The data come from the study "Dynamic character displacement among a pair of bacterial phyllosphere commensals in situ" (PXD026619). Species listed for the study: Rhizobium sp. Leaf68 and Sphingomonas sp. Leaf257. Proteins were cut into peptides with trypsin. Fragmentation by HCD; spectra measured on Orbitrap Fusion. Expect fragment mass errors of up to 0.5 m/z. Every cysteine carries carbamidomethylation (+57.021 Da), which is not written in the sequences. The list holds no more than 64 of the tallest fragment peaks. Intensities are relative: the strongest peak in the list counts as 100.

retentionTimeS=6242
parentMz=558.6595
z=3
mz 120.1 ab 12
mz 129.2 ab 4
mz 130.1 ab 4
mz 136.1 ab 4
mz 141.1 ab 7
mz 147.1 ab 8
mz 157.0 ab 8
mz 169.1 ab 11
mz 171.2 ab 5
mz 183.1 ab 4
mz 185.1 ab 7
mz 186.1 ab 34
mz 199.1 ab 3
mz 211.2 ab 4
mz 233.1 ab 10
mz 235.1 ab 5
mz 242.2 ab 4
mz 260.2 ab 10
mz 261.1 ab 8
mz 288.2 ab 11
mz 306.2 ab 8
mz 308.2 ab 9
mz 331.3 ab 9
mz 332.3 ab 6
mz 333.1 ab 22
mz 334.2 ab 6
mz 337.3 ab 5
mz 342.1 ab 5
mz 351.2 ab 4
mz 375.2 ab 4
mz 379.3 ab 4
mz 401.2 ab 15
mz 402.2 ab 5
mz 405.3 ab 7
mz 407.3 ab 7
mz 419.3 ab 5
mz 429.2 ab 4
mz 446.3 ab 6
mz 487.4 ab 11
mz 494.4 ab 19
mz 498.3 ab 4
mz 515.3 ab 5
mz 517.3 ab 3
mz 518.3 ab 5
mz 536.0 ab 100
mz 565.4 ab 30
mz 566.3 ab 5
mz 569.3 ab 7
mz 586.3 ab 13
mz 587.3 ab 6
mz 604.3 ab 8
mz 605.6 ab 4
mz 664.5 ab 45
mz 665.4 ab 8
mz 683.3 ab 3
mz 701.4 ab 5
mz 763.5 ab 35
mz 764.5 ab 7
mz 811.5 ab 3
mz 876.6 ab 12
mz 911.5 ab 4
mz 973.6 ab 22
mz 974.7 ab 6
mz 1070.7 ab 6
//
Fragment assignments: 147.1 (y1); 260.2 (y2); 331.3 (y3); 494.4 (y4); 565.4 (y5); 664.5 (y6); 763.5 (y7); 876.6 (y8); 973.6 (y9); 487.4 (y9++); 1070.7 (y10); 536.0 (y10++); 186.1 (b2); 333.1 (b3); 446.3 (b4); 517.3 (b5); 604.3 (b6); 701.4 (b7); 911.5 (b9); 129.2 (y1-H2O); 242.2 (y2-H2O); 169.1 (b2-NH3); 429.2 (b4-NH3); 586.3 (b6-H2O); 683.3 (b7-H2O); 120.1 (immonium F); 136.1 (immonium Y); 566.3 (y5 isotope); 665.4 (y6 isotope); 974.7 (y9 isotope)
Leading candidate: ANFLASPPLVVAYALK
Certainty: confident, 99%
PTMs: none
Monoisotopic mass: 1672.9552 Da
Share of listed intensity explained: 69%
Cleavages seen: 14 of 15
Observed mass: 1672.957 Da